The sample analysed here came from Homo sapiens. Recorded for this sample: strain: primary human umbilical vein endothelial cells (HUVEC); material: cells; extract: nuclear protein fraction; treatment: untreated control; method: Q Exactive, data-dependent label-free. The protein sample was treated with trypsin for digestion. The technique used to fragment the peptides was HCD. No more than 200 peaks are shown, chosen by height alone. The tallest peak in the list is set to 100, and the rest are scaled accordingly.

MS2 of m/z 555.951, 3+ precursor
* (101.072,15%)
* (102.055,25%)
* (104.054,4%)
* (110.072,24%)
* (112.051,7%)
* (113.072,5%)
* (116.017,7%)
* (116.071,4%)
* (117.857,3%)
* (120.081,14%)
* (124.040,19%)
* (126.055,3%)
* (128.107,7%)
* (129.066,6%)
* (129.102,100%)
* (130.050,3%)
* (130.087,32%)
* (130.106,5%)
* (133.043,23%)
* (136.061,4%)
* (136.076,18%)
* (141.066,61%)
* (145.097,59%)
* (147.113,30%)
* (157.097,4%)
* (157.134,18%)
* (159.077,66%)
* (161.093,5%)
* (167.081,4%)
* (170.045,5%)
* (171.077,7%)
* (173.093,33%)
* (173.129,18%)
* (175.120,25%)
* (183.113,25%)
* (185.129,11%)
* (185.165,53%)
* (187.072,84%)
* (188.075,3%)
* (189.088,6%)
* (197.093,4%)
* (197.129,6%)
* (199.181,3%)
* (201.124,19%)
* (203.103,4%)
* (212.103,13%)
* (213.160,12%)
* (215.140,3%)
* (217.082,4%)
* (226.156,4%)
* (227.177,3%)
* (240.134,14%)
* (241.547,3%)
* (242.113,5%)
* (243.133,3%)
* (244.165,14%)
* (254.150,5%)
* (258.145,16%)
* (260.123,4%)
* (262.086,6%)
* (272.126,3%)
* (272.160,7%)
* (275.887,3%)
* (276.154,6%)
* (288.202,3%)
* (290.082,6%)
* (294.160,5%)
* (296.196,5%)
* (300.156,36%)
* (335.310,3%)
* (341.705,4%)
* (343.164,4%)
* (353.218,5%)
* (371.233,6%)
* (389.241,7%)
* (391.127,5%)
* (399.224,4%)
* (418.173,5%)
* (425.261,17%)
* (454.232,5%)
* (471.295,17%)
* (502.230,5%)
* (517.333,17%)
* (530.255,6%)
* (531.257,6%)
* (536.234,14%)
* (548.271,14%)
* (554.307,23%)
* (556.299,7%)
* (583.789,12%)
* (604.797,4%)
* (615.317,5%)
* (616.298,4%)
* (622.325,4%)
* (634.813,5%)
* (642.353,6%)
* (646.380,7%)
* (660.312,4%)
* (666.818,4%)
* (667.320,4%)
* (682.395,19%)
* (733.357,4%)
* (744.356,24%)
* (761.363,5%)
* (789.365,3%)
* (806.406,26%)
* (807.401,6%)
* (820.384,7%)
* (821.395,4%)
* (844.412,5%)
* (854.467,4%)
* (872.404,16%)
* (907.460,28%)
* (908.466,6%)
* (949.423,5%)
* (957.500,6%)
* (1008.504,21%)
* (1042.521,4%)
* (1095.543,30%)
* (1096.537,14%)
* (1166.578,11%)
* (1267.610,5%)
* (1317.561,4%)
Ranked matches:
- GELVTASTTC(+57.02)EKLEK	99%
Monoisotopic mass: 1664.8291 Da | Intensity explained: 43% | Cleavages seen: 13 of 14 | Protein match: Microtubule-associated tumor suppressor 1 (MTUS1, Q9ULD2) | Protein positions: 966-980 | Organism: Homo sapiens | Neutral mass: 1664.831 Da
Explained peaks: y1 +K at 147.113, y2 +E at 276.154, y3 +L at 389.241, y4 +K at 517.333, y5 +E at 646.380, y6 +C(+57.02) at 806.406, y7 +T at 907.460, y7++ at 454.232, y8 +T at 1008.504, y9 +S at 1095.543, y9++ at 548.271, y10 +A at 1166.578, y10++ at 583.789, y11 +T at 1267.610, b2 +GE at 187.072, b3 +L at 300.156, b4 +V at 399.224, y1-H2O at 129.102, y1-NH3 at 130.087, y2-H2O at 258.145, y3-H2O at 371.233, a2 at 159.077, a3 at 272.160, int(TAS-H2O) at 242.113, int(TAS) at 260.123, int(TC(+57.02)E) at 391.127, int(C(+57.02)EK) at 418.173, int(C(+57.02)EKL) at 531.257, Imm-E at 102.055, Imm-C(cam) at 133.043, y1-H2O isotope at 130.106, b2 isotope at 188.075, y7 isotope at 908.466, y9 isotope at 1096.537